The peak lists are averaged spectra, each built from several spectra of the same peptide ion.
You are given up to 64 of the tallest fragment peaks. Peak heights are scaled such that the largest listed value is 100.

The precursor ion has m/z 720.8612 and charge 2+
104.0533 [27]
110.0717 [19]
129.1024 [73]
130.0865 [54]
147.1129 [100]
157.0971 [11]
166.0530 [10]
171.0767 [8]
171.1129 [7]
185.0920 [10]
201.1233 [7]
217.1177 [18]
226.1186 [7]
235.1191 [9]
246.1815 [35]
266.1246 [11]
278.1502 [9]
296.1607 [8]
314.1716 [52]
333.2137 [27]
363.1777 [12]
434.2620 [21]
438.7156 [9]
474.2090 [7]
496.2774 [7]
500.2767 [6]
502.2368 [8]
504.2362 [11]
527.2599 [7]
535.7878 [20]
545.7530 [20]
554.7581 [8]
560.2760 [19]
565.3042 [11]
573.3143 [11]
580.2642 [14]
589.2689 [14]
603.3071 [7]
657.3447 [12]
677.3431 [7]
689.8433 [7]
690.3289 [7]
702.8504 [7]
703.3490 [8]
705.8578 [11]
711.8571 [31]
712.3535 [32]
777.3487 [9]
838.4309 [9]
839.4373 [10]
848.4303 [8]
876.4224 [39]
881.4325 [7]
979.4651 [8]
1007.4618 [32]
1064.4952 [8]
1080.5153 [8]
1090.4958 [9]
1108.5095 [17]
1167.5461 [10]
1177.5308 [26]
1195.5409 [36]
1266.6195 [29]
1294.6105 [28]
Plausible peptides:
1. SPADRYSVMTSVK, probability 99%
Mods: none
Intensity explained: 70%
Bond coverage: 10 of 12
Protein match: Periplasmic beta-glucosidase (bglX, P33363)
Protein positions: 196-208
Residues whose order the peaks leave open: A3-D4, Y6-S7
Fragment assignments: 147.1129 is y1, 129.1024 is y1-H2O, 130.0865 is y1-NH3, 876.4224 is b8, 1195.5409 is b11, 246.1815 is y2, 1007.4618 is b9, 712.3535 is parent-NH3++, 711.8571 is parent-H2O++, 1266.6195 is a12, 1294.6105 is b12, 333.2137 is y3, 104.0533 is immonium M, 1177.5308 is b11-H2O, 434.2620 is y4, 545.7530 is b10-H2O++, 535.7878 is y9++, 1108.5095 is b10, 589.2689 is b11-H2O++, 504.2362 is b9++, 565.3042 is y5, 157.0971 is a2, 185.0920 is b2, 1167.5461 is a11, 438.7156 is b8++, 1090.4958 is b10-H2O, 777.3487 is b7, 554.7581 is b10++, 848.4303 is a8, 979.4651 is a9, 1080.5153 is a10, 527.2599 is b5, 677.3431 is y12++, 690.3289 is internal-PADRYS

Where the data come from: The sample comes from Escherichia coli. How were the ions fragmented? By HCD.